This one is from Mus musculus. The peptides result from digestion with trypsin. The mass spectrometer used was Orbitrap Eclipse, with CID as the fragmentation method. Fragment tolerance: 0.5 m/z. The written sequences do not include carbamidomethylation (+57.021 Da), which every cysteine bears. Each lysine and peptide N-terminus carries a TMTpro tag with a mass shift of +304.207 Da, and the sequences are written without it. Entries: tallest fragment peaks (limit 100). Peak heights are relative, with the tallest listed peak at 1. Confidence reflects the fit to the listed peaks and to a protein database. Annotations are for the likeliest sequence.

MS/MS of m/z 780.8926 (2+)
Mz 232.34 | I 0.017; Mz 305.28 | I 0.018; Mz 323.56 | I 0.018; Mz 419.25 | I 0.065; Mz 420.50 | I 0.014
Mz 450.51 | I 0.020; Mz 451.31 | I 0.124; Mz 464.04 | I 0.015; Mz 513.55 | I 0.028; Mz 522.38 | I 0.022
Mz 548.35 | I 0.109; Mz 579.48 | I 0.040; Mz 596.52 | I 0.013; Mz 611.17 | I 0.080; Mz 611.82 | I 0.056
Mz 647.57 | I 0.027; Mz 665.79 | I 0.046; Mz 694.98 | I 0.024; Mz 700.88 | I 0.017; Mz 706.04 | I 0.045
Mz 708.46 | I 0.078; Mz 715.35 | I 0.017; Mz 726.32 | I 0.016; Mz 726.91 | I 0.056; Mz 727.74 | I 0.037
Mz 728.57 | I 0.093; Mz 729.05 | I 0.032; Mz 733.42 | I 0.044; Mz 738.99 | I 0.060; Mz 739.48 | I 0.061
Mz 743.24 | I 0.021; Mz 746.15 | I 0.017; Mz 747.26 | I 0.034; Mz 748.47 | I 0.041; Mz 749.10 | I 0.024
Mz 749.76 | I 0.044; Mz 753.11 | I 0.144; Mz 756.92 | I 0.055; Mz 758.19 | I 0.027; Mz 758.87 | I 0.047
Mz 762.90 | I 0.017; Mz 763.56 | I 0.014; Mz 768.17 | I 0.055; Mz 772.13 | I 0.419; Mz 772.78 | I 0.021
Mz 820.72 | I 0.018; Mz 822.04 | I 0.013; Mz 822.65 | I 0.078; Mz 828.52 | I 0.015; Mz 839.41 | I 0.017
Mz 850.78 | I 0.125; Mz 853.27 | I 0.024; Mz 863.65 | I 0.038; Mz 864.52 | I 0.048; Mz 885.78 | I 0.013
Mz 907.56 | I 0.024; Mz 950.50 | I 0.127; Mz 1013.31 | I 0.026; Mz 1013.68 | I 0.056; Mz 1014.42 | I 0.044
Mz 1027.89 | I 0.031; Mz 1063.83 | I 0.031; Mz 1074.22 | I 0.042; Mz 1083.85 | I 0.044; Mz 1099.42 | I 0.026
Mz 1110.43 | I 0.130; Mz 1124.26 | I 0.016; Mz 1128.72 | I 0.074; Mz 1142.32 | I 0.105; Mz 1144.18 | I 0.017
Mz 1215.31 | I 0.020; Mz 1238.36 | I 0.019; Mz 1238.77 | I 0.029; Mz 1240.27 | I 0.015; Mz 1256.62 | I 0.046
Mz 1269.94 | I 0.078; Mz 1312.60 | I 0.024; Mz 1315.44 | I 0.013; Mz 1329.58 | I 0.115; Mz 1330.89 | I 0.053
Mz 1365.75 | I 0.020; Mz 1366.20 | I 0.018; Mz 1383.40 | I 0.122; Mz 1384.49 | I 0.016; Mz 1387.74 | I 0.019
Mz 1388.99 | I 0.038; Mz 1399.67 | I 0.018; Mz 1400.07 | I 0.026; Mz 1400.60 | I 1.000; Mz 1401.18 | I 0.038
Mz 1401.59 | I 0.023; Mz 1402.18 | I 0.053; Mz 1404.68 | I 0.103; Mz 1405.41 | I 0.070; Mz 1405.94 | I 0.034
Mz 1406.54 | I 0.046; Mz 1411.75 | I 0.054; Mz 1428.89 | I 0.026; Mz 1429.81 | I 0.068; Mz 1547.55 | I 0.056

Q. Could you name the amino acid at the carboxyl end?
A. Lysine (K)

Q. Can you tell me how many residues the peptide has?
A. 7 residues.

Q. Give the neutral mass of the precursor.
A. Multiplying (m/z − 1.00728) by 2 gives a neutral mass of 1559.771 Da.

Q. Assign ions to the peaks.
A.
451.31 → y1 +K
611.17 → y2 +C
739.48 → y3 +Q
1142.32 → y6 +ECN
419.25 → b1 +N
548.35 → b2 +E
708.46 → b3 +C
950.50 → b5 +NQ
1110.43 → b6 +C
772.13 → precursor-H2O^2

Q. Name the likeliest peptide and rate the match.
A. NECNQCK (0.99)

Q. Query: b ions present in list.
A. b1, b2, b3, b5 and b6.

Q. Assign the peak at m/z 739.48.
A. Assignment for m/z 739.48: y3, i.e. the last 3 residues (QCK), charge 1+.

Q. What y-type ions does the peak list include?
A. y1, y2, y3 and y6.

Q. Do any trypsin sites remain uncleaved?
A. No missed cleavages.